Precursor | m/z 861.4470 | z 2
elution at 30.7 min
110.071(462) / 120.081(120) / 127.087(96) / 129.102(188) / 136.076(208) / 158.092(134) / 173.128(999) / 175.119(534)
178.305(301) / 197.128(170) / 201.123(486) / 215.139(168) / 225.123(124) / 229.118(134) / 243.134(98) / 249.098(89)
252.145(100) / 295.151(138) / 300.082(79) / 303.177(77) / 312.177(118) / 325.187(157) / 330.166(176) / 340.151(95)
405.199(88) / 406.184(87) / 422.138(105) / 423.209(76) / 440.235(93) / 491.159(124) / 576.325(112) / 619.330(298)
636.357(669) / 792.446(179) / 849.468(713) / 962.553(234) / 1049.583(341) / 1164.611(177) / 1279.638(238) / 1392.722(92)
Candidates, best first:
* TVELDDSLGGVPVQHR, confident, 99%
Modifications: none; Elemental formula: C73H120N22O26; Monoisotopic mass: 1720.8744 Da; Intensity explained: 79%; Taxon: Scylla paramamosain; Residues whose order the peaks leave open: T1-V2, G10-V11, P12-V13
Ions assigned:
110.071(462) "imm. H" / 120.081(120) "?" / 127.087(96) "?" / 129.102(188) "?" / 136.076(208) "?" / 158.092(134) "y1-NH3+" / 173.128(999) "a2+" / 175.119(534) "y1+"
178.305(301) "?" / 197.128(170) "internal VP" / 201.123(486) "b2+" / 215.139(168) "internal EL-CO" / 225.123(124) "internal EL-H2O" / 229.118(134) "internal VE" / 243.134(98) "internal EL" / 249.098(89) "?"
252.145(100) "?" / 295.151(138) "y2-NH3+" / 300.082(79) "?" / 303.177(77) "?" / 312.177(118) "y2+" / 325.187(157) "internal PVQ" / 330.166(176) "b3+" / 340.151(95) "?"
405.199(88) "?" / 406.184(87) "?" / 422.138(105) "?" / 423.209(76) "y3-NH3+" / 440.235(93) "y3+" / 491.159(124) "?" / 576.325(112) "?" / 619.330(298) "y5-NH3+"
636.357(669) "y5+" / 792.446(179) "y7+" / 849.468(713) "y8+" / 962.553(234) "y9+" / 1049.583(341) "y10+" / 1164.611(177) "y11+" / 1279.638(238) "y12+" / 1392.722(92) "y13+"

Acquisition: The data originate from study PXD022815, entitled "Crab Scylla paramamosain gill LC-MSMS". The sample analysed here came from Scylla paramamosain. Label-free proteomics of mud crab gills to study responses to low (5 ppt) and high (33 ppt) salinity compared with 25 ppt control, after 6 hours and 10 days of exposure. Three individuals per group were sampled. The enzyme used for digestion was trypsin. Spectra from Orbitrap Fusion Lumos, fragmentation method HCD.